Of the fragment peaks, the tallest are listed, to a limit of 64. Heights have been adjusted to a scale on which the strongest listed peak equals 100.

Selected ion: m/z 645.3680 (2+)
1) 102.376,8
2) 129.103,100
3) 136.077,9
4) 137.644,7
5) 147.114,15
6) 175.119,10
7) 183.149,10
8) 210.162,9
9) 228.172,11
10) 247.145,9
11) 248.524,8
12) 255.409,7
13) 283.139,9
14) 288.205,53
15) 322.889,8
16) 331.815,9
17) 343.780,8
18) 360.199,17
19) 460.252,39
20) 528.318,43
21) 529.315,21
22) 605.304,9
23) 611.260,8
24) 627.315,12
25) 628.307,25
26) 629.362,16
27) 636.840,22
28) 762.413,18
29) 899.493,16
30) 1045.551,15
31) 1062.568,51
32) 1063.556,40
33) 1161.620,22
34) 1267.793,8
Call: KVYGNVTPGQVK
Confidence: 99%
Modifications: none; Mass error: +5.8 ppm; Matched intensity: 53%; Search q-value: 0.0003; Protein match: NAD(P)H-dependent oxidoreductase subunit E (C3Y92_00825, A0A4P6HX88); Observed mass: 1288.721 Da; Termini: one end was not made by the enzyme
Labelled peaks:
1) 102.376,8 "?"
2) 129.103,100 "y1-H2O"
3) 136.077,9 "imm Y"
4) 137.644,7 "?"
5) 147.114,15 "y1"
6) 175.119,10 "?"
7) 183.149,10 "?"
8) 210.162,9 "b2-H2O"
9) 228.172,11 "b2"
10) 247.145,9 "?"
11) 248.524,8 "?"
12) 255.409,7 "?"
13) 283.139,9 "int PGQ"
14) 288.205,53 "?"
15) 322.889,8 "?"
16) 331.815,9 "?"
17) 343.780,8 "?"
18) 360.199,17 "?"
19) 460.252,39 "?"
20) 528.318,43 "y5"
21) 529.315,21 "?"
22) 605.304,9 "?"
23) 611.260,8 "?"
24) 627.315,12 "?"
25) 628.307,25 "?"
26) 629.362,16 "y6"
27) 636.840,22 "prec-NH3^2"
28) 762.413,18 "b7"
29) 899.493,16 "y9"
30) 1045.551,15 "y10-NH3"
31) 1062.568,51 "y10"
32) 1063.556,40 "?"
33) 1161.620,22 "y11"
34) 1267.793,8 "?"

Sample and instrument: Protein cleavage by trypsin. Mass spectrometer Orbitrap Exploris 480, fragmentation HCD.